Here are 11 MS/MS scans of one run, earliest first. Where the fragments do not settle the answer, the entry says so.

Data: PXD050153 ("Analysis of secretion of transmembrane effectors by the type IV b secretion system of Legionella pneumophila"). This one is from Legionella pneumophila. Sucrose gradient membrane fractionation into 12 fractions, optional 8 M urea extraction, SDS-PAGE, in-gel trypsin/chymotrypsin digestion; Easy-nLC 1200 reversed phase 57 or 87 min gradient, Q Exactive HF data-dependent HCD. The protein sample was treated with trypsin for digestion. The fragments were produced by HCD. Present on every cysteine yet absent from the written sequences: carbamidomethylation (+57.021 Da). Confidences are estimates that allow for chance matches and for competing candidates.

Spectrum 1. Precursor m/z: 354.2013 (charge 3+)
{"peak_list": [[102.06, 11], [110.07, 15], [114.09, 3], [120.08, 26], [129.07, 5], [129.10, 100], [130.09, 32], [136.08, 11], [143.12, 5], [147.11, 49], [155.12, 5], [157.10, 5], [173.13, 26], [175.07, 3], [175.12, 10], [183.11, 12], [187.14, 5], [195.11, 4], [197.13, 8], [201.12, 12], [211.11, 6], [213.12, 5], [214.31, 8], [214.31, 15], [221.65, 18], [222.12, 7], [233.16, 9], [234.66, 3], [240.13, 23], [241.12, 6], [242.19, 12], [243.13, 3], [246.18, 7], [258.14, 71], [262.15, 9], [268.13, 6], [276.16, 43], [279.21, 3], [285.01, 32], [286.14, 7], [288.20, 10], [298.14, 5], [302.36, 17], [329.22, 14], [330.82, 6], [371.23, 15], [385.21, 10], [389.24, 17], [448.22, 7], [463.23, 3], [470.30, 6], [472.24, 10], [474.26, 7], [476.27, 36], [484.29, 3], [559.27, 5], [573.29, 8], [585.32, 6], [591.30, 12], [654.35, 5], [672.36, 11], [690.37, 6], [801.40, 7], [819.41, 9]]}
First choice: LKEVDSIEK, 0.99
Share of listed intensity explained: 60%
Observed mass: 1059.582 Da
Peak annotations: 147.11 y1 | 276.16 y2 | 389.24 y3 | 476.27 y4 | 591.30 y5 | 690.37 y6 | 819.41 y7 | 474.26 y8 2+ | 242.19 b2 | 371.23 b3 | 470.30 b4 | 585.32 b5 | 672.36 b6 | 129.10 y1-H2O | 130.09 y1-NH3 | 258.14 y2-H2O | 573.29 y5-H2O | 801.40 y7-H2O | 654.35 b6-H2O | 173.13 internal SI-CO | 183.11 internal SI-H2O | 201.12 internal SI | 243.13 internal IE | 472.24 internal KEVD | 102.06 imm E

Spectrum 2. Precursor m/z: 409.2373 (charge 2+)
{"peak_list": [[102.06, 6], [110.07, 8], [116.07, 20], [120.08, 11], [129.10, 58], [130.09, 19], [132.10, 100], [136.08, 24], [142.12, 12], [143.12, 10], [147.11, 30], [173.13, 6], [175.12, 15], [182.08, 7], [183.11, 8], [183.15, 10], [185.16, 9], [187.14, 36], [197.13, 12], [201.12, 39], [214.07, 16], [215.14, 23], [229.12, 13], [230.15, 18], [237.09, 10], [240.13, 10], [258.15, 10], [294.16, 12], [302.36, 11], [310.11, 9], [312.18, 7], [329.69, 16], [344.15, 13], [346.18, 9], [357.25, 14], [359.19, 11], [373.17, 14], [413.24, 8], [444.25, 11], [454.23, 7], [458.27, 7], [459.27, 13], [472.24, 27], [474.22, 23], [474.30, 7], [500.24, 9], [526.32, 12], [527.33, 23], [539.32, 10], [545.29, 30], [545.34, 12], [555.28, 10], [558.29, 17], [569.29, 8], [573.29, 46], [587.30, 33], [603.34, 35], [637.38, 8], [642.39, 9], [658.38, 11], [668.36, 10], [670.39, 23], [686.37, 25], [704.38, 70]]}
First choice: ITKEDVL, 0.90
Share of listed intensity explained: 41%
Observed mass: 816.460 Da
Peak annotations: 132.10 y1 | 603.34 y5 | 704.38 y6 | 215.14 b2 | 587.30 b5 | 294.16 b5 2+ | 686.37 b6 | 197.13 b2-H2O | 569.29 b5-H2O | 668.36 b6-H2O | 187.14 a2 | 658.38 a6 | 344.15 internal EDV | 359.19 internal TKE | 373.17 internal KED | 472.24 internal KEDV | 474.22 internal TKED | 102.06 imm E

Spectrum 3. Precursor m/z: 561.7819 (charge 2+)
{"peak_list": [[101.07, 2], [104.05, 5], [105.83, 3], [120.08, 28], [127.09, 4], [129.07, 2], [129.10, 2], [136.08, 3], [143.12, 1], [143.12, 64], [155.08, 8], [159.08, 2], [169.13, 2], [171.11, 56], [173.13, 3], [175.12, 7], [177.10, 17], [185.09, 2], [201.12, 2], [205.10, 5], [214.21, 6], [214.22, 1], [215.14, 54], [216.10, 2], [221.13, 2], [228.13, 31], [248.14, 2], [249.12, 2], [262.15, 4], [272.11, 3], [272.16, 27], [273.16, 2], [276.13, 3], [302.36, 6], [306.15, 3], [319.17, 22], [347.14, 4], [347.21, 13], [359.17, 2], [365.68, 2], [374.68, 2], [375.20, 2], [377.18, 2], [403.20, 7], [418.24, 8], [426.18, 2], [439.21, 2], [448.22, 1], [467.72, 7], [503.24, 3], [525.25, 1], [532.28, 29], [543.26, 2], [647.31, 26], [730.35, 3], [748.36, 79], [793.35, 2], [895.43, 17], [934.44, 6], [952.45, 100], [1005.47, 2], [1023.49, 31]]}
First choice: VAGFTDNVGSR, 0.99
Share of listed intensity explained: 78%
Observed mass: 1121.549 Da
Peak annotations: 175.12 y1 | 262.15 y2 | 319.17 y3 | 418.24 y4 | 532.28 y5 | 647.31 y6 | 748.36 y7 | 374.68 y7 2+ | 895.43 y8 | 448.22 y8 2+ | 952.45 y9 | 1023.49 y10 | 171.11 b2 | 228.13 b3 | 375.20 b4 | 730.35 y7-H2O | 365.68 y7-H2O 2+ | 439.21 y8-H2O 2+ | 934.44 y9-H2O | 467.72 y9-H2O 2+ | 1005.47 y10-H2O | 503.24 y10-H2O 2+ | 143.12 a2 | 347.21 a4 | 101.07 internal AG-CO | 129.07 internal AG | 177.10 internal GF-CO | 205.10 internal GF | 221.13 internal FT-CO | 249.12 internal FT | 276.13 internal AGF | 306.15 internal GFT | 377.18 internal AGFT | 120.08 imm F

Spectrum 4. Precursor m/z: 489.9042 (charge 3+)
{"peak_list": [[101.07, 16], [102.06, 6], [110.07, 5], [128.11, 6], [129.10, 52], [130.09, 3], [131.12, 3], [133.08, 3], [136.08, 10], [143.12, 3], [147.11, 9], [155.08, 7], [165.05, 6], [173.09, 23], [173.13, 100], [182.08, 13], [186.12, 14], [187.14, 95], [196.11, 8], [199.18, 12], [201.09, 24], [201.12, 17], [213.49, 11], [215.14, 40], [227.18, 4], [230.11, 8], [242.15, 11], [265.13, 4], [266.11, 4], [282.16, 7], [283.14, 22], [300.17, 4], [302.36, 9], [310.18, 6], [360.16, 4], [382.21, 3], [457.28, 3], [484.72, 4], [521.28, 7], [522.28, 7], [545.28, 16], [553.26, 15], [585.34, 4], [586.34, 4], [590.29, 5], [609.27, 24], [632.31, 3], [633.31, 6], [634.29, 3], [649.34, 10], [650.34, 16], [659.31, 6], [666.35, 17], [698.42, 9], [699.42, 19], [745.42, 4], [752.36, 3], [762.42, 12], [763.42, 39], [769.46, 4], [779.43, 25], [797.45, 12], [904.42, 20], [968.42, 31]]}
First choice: TVNGKPFDPSMM[Oxidation]K, 0.25; TVNGKPFDPSM[Oxidation]MK, 0.25
Too few site-determining ions to place the modification firmly.
Observed mass: 1466.691 Da
Peak annotations, taking the likeliest candidate: 147.11 y1 | 609.27 y5 | 968.42 y8 | 484.72 y8 2+ | 634.29 y11 2+ | 201.12 b2 | 129.10 y1-H2O | 130.09 y1-NH3 | 545.28 y5-CH4SO | 904.42 y8-CH4SO | 173.13 a2 | 300.17 internal NGK | 360.16 internal PFD

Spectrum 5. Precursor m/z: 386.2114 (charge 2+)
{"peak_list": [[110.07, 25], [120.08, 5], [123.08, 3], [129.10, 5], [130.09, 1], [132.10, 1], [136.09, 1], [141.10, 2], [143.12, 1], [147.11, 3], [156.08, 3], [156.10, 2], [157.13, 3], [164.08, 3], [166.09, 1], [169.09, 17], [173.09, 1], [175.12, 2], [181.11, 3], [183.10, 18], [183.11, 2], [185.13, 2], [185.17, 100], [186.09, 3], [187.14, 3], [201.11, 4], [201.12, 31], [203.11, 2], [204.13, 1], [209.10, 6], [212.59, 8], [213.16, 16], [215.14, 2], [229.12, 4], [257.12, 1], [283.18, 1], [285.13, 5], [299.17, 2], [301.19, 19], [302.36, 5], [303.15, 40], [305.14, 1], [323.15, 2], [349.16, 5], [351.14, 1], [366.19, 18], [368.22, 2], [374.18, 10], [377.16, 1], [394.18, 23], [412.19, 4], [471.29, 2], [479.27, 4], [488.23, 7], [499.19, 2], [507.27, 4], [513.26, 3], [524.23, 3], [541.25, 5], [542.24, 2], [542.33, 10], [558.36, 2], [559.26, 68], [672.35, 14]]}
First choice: VIANAHF, 0.99
Share of listed intensity explained: 61%
Organism: Legionella pneumophila
Observed mass: 770.408 Da
Peak annotations: 166.09 y1 | 303.15 y2 | 374.18 y3 | 488.23 y4 | 559.26 y5 | 672.35 y6 | 213.16 b2 | 285.13 y2-H2O | 542.24 y5-NH3 | 185.17 a2 | 157.13 internal IA-CO | 181.11 internal AH-CO | 185.13 internal IA | 186.09 internal AN | 209.10 internal AH | 257.12 internal ANA | 299.17 internal IAN | 323.15 internal NAH | 394.18 internal ANAH | 110.07 imm H | 120.08 imm F

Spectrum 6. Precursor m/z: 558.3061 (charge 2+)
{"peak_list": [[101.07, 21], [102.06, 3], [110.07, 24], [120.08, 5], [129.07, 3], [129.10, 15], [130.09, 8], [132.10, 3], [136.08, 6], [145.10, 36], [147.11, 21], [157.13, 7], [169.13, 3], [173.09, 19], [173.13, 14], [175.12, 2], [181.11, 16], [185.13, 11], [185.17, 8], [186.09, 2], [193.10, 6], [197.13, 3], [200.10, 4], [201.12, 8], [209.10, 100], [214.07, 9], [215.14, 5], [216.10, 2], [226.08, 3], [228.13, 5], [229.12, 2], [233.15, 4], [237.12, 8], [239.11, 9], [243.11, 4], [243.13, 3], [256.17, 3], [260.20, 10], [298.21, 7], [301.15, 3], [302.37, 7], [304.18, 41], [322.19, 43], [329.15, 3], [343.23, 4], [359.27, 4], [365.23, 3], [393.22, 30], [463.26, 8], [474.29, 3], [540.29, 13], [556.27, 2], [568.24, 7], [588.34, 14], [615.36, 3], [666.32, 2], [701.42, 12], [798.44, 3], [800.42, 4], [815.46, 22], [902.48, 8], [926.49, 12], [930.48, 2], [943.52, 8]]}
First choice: TAQNLNDVIK, 0.99
Share of listed intensity explained: 33%
Observed mass: 1114.598 Da
Peak annotations: 147.11 y1 | 260.20 y2 | 359.27 y3 | 474.29 y4 | 588.34 y5 | 701.42 y6 | 815.46 y7 | 943.52 y8 | 173.09 b2 | 301.15 b3 | 129.10 y1-H2O | 130.09 y1-NH3 | 798.44 y7-NH3 | 926.49 y8-NH3 | 463.26 y8-H2O 2+ | 145.10 a2 | 329.15 internal NDV | 101.07 imm Q

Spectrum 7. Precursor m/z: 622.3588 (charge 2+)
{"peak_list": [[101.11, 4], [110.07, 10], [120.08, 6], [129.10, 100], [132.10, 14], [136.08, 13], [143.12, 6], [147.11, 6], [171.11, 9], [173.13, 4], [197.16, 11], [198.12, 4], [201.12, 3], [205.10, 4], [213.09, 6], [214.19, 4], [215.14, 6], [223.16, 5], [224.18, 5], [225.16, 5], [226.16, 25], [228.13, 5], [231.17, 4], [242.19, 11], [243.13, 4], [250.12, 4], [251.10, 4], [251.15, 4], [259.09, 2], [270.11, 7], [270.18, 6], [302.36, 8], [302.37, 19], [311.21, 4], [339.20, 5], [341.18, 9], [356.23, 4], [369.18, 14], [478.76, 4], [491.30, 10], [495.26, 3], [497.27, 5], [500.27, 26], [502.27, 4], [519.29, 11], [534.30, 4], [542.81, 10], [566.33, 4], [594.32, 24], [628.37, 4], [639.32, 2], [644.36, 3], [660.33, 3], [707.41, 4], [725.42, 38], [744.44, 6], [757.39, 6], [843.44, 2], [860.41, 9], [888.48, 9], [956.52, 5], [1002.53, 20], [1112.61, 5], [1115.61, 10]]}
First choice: KINYPKPDGVL, 0.99
Share of listed intensity explained: 48%
Observed mass: 1242.703 Da
Peak annotations: 132.10 y1 | 231.17 y2 | 500.27 y5 | 628.37 y6 | 725.42 y7 | 888.48 y8 | 1002.53 y9 | 1115.61 y10 | 242.19 b2 | 356.23 b3 | 519.29 b4 | 744.44 b6 | 956.52 b8 | 478.76 b8 2+ | 1112.61 b10 | 270.18 y3-H2O | 707.41 y7-H2O | 224.18 b2-H2O | 225.16 b2-NH3 | 339.20 b3-NH3 | 502.27 b4-NH3 | 101.11 a1 | 214.19 a2 | 491.30 a4 | 270.11 internal PDG | 341.18 internal KPD | 369.18 internal PDGV | 495.26 internal PKPDG | 594.32 internal PKPDGV | 136.08 imm Y

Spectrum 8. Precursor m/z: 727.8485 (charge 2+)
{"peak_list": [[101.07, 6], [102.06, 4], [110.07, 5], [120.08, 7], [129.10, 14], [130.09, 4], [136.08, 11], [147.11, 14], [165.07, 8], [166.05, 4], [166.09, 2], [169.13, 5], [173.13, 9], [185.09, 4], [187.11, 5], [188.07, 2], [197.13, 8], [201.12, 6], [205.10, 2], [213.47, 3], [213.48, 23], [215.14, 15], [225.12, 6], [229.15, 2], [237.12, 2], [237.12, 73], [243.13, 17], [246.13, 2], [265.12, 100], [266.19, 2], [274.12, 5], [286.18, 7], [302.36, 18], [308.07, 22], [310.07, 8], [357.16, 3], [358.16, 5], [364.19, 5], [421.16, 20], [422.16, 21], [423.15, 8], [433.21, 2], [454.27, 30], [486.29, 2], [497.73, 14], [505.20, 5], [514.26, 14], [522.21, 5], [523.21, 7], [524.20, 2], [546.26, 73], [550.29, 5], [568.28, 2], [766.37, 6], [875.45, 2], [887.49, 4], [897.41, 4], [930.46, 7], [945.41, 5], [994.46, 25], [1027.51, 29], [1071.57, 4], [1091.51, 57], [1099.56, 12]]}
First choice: TYVPPMLEM[Oxidation]TEK, 0.98
Share of listed intensity explained: 63%
Organism: Legionella pneumophila
Observed mass: 1453.682 Da
Peak annotations: 147.11 y1 | 766.37 y6 | 897.41 y7 | 994.46 y8 | 497.73 y8 2+ | 1091.51 y9 | 546.26 y9 2+ | 265.12 b2 | 364.19 b3 | 129.10 y1-H2O | 130.09 y1-NH3 | 930.46 y8-CH4SO | 1027.51 y9-CH4SO | 514.26 y9-CH4SO 2+ | 237.12 a2 | 169.13 internal VP-CO | 197.13 internal VP | 215.14 internal LE-CO | 225.12 internal LE-H2O | 243.13 internal LE | 568.28 internal PPMLE | 102.06 imm E | 136.08 imm Y

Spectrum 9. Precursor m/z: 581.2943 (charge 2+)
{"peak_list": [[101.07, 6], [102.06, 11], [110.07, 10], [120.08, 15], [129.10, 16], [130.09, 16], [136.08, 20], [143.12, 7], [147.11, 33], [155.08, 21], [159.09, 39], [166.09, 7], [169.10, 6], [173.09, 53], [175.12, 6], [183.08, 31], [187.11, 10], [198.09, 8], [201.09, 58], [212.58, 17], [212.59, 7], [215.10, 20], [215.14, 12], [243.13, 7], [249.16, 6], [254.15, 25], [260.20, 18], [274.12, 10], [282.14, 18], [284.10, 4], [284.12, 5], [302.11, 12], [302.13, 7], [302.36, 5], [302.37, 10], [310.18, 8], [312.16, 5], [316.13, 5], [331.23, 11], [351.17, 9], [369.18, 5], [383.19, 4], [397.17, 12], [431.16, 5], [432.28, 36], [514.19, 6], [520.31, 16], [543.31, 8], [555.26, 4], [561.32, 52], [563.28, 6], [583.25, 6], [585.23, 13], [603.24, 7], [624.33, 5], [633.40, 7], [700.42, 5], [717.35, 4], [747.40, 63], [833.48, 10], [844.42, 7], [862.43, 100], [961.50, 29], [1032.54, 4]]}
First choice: EAVDWETALK, 0.99
Share of listed intensity explained: 69%
Observed mass: 1160.574 Da
Peak annotations: 147.11 y1 | 260.20 y2 | 331.23 y3 | 432.28 y4 | 561.32 y5 | 747.40 y6 | 862.43 y7 | 961.50 y8 | 1032.54 y9 | 201.09 b2 | 129.10 y1-H2O | 130.09 y1-NH3 | 543.31 y5-H2O | 844.42 y7-H2O | 183.08 b2-H2O | 282.14 b3-H2O | 397.17 b4-H2O | 583.25 b5-H2O | 102.06 a1 | 173.09 a2 | 187.11 internal VD-CO | 215.10 internal VD | 274.12 internal DW-CO | 284.12 internal ETA-H2O | 302.11 internal DW | 302.13 internal ETA | 316.13 internal WE | 431.16 internal DWE | 159.09 imm W

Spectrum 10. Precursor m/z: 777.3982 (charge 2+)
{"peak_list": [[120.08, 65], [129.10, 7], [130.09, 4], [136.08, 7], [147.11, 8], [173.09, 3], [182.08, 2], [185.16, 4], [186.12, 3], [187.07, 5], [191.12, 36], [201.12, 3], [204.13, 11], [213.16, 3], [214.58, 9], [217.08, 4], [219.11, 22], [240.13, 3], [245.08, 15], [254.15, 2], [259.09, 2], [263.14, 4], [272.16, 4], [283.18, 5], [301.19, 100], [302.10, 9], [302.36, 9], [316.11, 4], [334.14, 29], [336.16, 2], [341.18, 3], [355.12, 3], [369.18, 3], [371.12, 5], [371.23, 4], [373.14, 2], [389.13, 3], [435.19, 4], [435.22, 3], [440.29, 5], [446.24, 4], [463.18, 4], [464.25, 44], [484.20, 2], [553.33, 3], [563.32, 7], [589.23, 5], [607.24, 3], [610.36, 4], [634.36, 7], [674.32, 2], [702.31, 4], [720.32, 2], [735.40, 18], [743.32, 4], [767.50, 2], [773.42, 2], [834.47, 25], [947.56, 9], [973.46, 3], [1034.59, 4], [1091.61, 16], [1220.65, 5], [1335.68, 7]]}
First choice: FADEGSIVTAVYPGK, 0.99
Share of listed intensity explained: 89%
Observed mass: 1552.782 Da
Peak annotations: 147.11 y1 | 204.13 y2 | 301.19 y3 | 464.25 y4 | 563.32 y5 | 634.36 y6 | 735.40 y7 | 834.47 y8 | 947.56 y9 | 1034.59 y10 | 1091.61 y11 | 1220.65 y12 | 1335.68 y13 | 219.11 b2 | 334.14 b3 | 463.18 b4 | 607.24 b6 | 720.32 b7 | 129.10 y1-H2O | 130.09 y1-NH3 | 186.12 y2-H2O | 283.18 y3-H2O | 446.24 y4-H2O | 589.23 b6-H2O | 702.31 b7-H2O | 973.46 b10-H2O | 191.12 a2 | 435.19 a4 | 173.09 internal TA | 185.16 internal IV-CO | 187.07 internal AD | 201.12 internal SI | 213.16 internal IV | 217.08 internal DE-CO | 245.08 internal DE | 254.15 internal VTA-H2O | 263.14 internal VY | 272.16 internal VTA | 302.10 internal DEG | 316.11 internal ADE | 371.23 internal VTAV | 373.14 internal ADEG | 389.13 internal DEGS | 435.22 internal TAVY | 120.08 imm F | 136.08 imm Y

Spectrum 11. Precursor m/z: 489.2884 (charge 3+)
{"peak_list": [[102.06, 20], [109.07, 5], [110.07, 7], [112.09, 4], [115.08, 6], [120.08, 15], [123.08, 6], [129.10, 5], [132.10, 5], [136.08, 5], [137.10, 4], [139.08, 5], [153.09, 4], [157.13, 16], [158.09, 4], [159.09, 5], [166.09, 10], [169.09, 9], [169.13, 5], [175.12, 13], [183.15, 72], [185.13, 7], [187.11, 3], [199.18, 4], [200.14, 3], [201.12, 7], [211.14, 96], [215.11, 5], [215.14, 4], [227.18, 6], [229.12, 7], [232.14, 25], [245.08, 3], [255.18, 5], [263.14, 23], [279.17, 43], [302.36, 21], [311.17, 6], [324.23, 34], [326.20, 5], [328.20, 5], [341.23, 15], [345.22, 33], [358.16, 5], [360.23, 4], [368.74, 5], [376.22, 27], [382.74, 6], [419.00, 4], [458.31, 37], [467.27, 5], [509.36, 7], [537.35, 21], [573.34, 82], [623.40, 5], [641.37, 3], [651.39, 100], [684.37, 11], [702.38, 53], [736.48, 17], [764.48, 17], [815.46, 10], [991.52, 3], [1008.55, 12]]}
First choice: ALRPVNIEDLLGR, 0.99
Share of listed intensity explained: 57%
Observed mass: 1464.843 Da
Peak annotations: 175.12 y1 | 232.14 y2 | 345.22 y3 | 458.31 y4 | 573.34 y5 | 702.38 y6 | 815.46 y7 | 641.37 y11 2+ | 185.13 b2 | 341.23 b3 | 537.35 b5 | 651.39 b6 | 326.20 b6 2+ | 764.48 b7 | 382.74 b7 2+ | 1008.55 b9 | 158.09 y1-NH3 | 215.11 y2-NH3 | 328.20 y3-NH3 | 684.37 y6-H2O | 991.52 b9-NH3 | 157.13 a2 | 509.36 a5 | 623.40 a6 | 736.48 a7 | 199.18 internal LL-CO | 201.12 internal DL-CO | 227.18 internal LL | 229.12 internal DL | 245.08 internal ED | 311.17 internal PVN | 358.16 internal IED | 467.27 internal RPVN | 102.06 imm E | 112.09 imm R-NH3